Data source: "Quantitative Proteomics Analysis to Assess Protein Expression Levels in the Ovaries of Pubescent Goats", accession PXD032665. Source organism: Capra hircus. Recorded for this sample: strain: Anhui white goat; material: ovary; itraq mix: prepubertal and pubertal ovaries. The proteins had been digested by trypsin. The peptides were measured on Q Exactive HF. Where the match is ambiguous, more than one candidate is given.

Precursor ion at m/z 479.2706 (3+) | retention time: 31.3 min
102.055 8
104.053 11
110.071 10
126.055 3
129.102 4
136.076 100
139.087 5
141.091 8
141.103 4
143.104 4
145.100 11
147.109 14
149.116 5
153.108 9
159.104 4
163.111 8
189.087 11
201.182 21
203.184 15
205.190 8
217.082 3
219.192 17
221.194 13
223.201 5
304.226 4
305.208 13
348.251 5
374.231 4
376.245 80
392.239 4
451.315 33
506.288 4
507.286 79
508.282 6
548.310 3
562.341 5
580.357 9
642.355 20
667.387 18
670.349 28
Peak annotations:
imm. E 102.055
imm. M 104.053
imm. Y 136.076
int(SE-CO) 189.087
int(SE) 217.082
cleaved tag 305.208
a1 348.251
b1 376.245
y1 451.315
b2 507.286
y2-H2O 562.341
y2 580.357
a3 642.355
y3 667.387
b3 670.349
Candidate peptides:
1. (itraq8)-AMYVSEK(itraq8) [99%]
Mods: an iTRAQ 8-plex tag on the N-terminus and an iTRAQ 8-plex tag on K7 | Formula: C50[13C]14H106N14[15N]2O18S | Calculated mass: 1434.8002 Da | Error: -7.1 ppm | Explained intensity: 69% | Observed mass: 1434.790 Da | Order not shown by the fragments: none